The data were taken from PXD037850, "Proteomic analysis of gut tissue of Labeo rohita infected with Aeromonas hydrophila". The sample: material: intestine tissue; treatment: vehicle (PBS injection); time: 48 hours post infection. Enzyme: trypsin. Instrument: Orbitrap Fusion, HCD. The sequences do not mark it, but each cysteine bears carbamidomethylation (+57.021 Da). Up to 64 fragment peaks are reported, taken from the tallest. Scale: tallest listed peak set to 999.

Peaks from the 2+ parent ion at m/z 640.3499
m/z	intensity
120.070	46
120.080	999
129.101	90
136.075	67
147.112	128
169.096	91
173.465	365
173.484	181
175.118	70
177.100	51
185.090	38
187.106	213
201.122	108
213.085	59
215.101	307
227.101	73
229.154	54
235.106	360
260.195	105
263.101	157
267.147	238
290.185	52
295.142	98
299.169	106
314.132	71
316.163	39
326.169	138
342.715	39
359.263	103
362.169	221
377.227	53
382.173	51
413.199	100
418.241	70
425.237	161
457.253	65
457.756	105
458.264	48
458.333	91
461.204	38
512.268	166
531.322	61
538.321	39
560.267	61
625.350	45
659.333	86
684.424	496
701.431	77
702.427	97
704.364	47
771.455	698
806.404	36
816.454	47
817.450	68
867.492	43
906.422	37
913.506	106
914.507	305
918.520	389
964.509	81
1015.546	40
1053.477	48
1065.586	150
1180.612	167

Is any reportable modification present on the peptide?
No, none.

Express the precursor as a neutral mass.
1278.685 Da, obtained as 2 × (m/z − 1.00728).

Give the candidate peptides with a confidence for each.
VDFFSPEVVIK
Confidence: 99%

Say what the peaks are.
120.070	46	?
120.080	999	imm(F)
129.101	90	y1-18
136.075	67	?
147.112	128	y1
169.096	91	?
173.465	365	?
173.484	181	?
175.118	70	?
177.100	51	?
185.090	38	internal SP
187.106	213	a2
201.122	108	?
213.085	59	?
215.101	307	b2
227.101	73	internal PE
229.154	54	?
235.106	360	internal FS
260.195	105	y2
263.101	157	internal DF
267.147	238	internal FF-28
290.185	52	?
295.142	98	internal FF
299.169	106	?
314.132	71	internal SPE
316.163	39	?
326.169	138	internal PEV
342.715	39	y6^2
359.263	103	y3
362.169	221	b3
377.227	53	y7-18^2
382.173	51	internal FFS
413.199	100	internal SPEV
418.241	70	?
425.237	161	internal PEVV
457.253	65	?
457.756	105	?
458.264	48	?
458.333	91	y4
461.204	38	?
512.268	166	?
531.322	61	?
538.321	39	internal PEVVI
560.267	61	?
625.350	45	?
659.333	86	?
684.424	496	y6
701.431	77	?
702.427	97	?
704.364	47	?
771.455	698	y7
806.404	36	?
816.454	47	?
817.450	68	?
867.492	43	?
906.422	37	?
913.506	106	?
914.507	305	?
918.520	389	y8
964.509	81	?
1015.546	40	?
1053.477	48	?
1065.586	150	y9
1180.612	167	y10

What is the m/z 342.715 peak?
The identity of the m/z 342.715 peak is y6^2: the last 6 residues (PEVVIK), charge 2+.

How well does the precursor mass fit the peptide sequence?
Using the theoretical m/z of 640.3503, one obtains an error of -0.6 ppm.

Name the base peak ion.
The signal at m/z 120.080 corresponds to imm(F), namely the immonium ion of phenylalanine.

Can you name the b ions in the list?
b2 and b3.